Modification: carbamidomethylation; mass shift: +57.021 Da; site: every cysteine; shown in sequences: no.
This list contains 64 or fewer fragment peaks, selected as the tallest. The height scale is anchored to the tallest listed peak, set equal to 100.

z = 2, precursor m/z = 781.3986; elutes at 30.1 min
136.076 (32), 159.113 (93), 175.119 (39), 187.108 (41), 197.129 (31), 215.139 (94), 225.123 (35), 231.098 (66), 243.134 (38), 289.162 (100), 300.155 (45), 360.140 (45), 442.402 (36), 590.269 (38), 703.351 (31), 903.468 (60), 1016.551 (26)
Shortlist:
* SVTEEISIIWDNR (prob. 0.50)
* SVTEEISLIWDNR (prob. 0.50)
Precursor neutral mass: 1560.783 Da
Fragment matches (top candidate): 289.162 = y2, 215.139 = internal EI-CO, 159.113 = a2, 231.098 = internal TE, 903.468 = y7, 360.140 = internal TEE, 187.108 = b2, 175.119 = y1, 243.134 = internal EI, 590.269 = y4, 225.123 = internal EI-H2O, 703.351 = y5, 1016.551 = y8

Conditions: Enzyme: trypsin. What were the spectra measured on? Q Exactive.